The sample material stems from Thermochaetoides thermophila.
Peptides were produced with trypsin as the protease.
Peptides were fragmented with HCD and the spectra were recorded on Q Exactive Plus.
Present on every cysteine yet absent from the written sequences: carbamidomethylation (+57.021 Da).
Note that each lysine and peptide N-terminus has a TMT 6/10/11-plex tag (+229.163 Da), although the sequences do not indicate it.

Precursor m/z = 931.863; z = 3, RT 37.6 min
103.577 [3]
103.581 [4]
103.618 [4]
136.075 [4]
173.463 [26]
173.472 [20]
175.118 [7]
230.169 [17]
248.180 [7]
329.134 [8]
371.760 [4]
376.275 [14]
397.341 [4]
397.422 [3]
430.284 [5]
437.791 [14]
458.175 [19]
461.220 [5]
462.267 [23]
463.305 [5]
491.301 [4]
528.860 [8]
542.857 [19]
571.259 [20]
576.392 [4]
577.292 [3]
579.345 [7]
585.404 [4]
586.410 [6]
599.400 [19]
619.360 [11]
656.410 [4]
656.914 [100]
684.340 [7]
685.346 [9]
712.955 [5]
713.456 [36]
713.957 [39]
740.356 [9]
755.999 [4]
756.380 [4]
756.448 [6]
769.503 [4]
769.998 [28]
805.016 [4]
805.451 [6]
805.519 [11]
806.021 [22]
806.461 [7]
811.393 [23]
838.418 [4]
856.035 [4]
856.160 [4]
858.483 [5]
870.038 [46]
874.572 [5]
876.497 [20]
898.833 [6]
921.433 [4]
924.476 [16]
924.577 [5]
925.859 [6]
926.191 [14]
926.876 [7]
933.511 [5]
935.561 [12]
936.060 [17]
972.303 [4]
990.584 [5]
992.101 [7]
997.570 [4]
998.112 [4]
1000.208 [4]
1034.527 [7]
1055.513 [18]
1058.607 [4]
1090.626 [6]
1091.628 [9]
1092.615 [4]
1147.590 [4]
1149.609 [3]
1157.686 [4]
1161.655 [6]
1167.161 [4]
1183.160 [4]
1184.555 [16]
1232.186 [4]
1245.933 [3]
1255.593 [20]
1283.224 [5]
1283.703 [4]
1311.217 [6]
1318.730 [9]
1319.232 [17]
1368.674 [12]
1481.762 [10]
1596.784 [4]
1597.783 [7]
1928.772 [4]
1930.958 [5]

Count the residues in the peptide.
A total of 21 residues.

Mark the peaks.
175.118 is y1 +R, 462.267 is y4 +SSL, 577.292 is y5 +D, 740.356 is y6 +Y, 811.393 is y7 +A, 924.476 is y8 +I, 1055.513 is y9 +M, 1184.555 is y10 +E, 1255.593 is y11 +A, 1368.674 is y12 +L, 1481.762 is y13 +I, 1596.784 is y14 +D, 1232.186 is y20²⁺, 430.284 is b2 +TV, 874.572 is b4 +SK, 437.791 is b4²⁺, 542.857 is b6²⁺ +PI, 599.400 is b7²⁺ +L, 656.914 is b8²⁺ +D, 713.456 is b9²⁺ +I, 769.998 is b10²⁺ +L, 805.519 is b11²⁺ +A, 870.038 is b12²⁺ +E, 935.561 is b13²⁺ +M, 992.101 is b14²⁺ +I, 925.859 is p-H2O³⁺, 926.191 is p-NH3³⁺, 136.075 is imm(Y), 230.169 is whole tag, 713.957 is b9²⁺+i, 936.060 is b13²⁺+i, 1597.783 is y14+i

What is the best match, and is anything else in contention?
TVSKPILDILAEMIAYDSSLR, probability 99%

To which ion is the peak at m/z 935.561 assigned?
mz=935.561; ion=b13²⁺; description=the first 13 residues (TVSKPILDILAEM), charge 2+

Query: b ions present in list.
b2, b4, b6, b7, b8, b9, b10, b11, b12, b13 and b14.